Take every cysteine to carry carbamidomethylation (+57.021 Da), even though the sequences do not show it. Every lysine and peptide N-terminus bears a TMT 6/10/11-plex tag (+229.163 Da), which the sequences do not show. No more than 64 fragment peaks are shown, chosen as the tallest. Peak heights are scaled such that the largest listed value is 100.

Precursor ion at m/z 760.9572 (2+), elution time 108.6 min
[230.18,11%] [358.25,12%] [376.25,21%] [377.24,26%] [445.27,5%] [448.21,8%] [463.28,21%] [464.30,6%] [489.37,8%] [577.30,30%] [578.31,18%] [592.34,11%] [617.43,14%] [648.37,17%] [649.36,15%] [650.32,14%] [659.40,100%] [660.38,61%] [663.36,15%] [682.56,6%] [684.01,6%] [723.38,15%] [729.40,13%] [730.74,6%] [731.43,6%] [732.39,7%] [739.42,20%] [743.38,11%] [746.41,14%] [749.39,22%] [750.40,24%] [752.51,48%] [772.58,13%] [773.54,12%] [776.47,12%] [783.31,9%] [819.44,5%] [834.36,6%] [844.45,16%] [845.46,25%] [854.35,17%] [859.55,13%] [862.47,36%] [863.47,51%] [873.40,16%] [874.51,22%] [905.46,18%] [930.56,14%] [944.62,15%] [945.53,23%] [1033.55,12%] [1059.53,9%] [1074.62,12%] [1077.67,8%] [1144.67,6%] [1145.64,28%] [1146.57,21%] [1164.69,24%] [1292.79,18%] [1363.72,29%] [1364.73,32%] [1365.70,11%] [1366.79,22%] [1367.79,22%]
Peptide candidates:
1. FAEATLPVSK: 0.99
Modified residues: only the fixed ones | Formula: C65[13C]8H119N13[15N]2O19 | Precursor mass error: -1.1 ppm | Explained intensity: 37% | Protein match: Nuclear protein MDM1 (MDM1, Q8TC05) | Order not fixed by the main ion series: P7-V8
Explained peaks: 358.25: y1-H2O, 376.25: y1, 377.24: b1, 445.27: y2-H2O, 448.21: b2, 463.28: y2, 464.30: y2 13C, 577.30: b3, 648.37: b4, 659.40: y4, 731.43: b5-H2O, 732.39: b5-NH3, 749.39: b5, 772.58: y5, 834.36: a6, 844.45: b6-H2O, 862.47: b6, 873.40: y6, 944.62: y7, 1144.67: y9, 1145.64: b9, 1146.57: b9 13C

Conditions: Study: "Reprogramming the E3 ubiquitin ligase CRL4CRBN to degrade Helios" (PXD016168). This one is from Homo sapiens. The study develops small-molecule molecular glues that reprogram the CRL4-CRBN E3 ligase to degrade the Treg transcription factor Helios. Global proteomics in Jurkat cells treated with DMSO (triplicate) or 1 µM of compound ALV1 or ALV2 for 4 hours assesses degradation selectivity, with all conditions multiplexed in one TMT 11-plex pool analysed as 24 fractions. Experimental condition: run type: fraction series; strain: Jurkat; material: cells; health: T-cell acute lymphoblastic leukemia cell line; time: 4 hours; tmt channels: vehicle (DMSO) x3, ALV1 1 µM, ALV2 1 µM; fraction: 2. Proteins were digested with trypsin. Measured on Orbitrap Fusion Lumos (CID). Fragment masses are of low resolution, good to about 0.5 m/z.